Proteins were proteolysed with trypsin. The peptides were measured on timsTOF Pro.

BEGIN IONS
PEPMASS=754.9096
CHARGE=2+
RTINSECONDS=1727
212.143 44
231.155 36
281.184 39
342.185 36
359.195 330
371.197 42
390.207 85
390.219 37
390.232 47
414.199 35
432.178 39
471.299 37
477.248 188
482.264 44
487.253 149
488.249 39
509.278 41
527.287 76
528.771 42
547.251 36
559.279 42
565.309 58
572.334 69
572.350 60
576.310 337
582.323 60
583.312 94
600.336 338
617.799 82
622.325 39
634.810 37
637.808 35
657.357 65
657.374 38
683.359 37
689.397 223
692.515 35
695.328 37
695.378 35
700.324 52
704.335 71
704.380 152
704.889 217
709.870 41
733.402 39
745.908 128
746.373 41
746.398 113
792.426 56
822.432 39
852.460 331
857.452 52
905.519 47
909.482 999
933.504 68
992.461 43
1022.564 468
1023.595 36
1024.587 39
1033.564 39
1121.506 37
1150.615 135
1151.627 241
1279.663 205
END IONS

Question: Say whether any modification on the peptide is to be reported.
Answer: No reportable modification.

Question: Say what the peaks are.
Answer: 909.48 y9, 1022.56 y10, 600.34 b5, 576.31 y6, 852.46 y8, 359.20 b3, 689.40 y7, 1279.66 y12, 477.25 y5, 704.38 y13²⁺, 487.25 b4, 1150.62 y11, 745.91 precursor-H2O²⁺, 746.40 precursor-NH3²⁺, 583.31 b5-NH3, 390.21 y4, 933.50 b8, 657.36 b6, 582.32 b5-H2O, 212.14 b2-H2O, 559.28 y6-NH3, 695.38 y13-H2O²⁺

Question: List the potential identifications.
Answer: TKEQLGYIVSSGAR, very high

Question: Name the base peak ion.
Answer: mz=909.482; ion=y9; description=the last 9 residues (GYIVSSGAR), charge 1+

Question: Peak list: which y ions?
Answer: y4, y5, y6, y7, y8, y9, y10, y11, y12 and y13.

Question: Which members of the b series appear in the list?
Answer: b3, b4, b5, b6 and b8.